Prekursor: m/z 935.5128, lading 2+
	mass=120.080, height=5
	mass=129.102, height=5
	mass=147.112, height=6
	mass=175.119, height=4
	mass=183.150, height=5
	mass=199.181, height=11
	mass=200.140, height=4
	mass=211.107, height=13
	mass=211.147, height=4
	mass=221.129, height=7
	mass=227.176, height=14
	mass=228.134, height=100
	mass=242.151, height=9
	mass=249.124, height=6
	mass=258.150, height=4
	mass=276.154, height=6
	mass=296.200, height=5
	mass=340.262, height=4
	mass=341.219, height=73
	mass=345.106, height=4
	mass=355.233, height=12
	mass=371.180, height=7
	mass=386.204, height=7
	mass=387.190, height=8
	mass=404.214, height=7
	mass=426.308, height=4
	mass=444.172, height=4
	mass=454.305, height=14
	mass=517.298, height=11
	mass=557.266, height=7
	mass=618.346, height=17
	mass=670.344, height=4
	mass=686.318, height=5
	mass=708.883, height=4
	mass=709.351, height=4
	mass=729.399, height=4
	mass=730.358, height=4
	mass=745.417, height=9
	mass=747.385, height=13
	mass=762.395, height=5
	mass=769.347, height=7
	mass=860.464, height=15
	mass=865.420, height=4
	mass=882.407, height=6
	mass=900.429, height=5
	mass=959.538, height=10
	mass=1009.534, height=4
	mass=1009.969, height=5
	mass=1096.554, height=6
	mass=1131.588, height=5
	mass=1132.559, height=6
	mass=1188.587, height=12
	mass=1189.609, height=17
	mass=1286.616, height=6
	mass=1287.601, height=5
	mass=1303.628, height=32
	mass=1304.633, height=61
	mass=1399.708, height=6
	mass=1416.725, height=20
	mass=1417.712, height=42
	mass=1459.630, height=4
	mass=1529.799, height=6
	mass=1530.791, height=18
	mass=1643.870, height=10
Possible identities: no peptide assigned
Precursor neutral mass: 1869.011 Da

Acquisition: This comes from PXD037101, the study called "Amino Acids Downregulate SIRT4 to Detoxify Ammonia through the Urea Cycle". The sample under study is from Mus musculus. Sample details: material: liver; extract: carbamyl-lysine peptide immunoenrichment. The proteins underwent trypsin digestion. Spectra were recorded on Orbitrap Fusion Lumos using HCD fragmentation.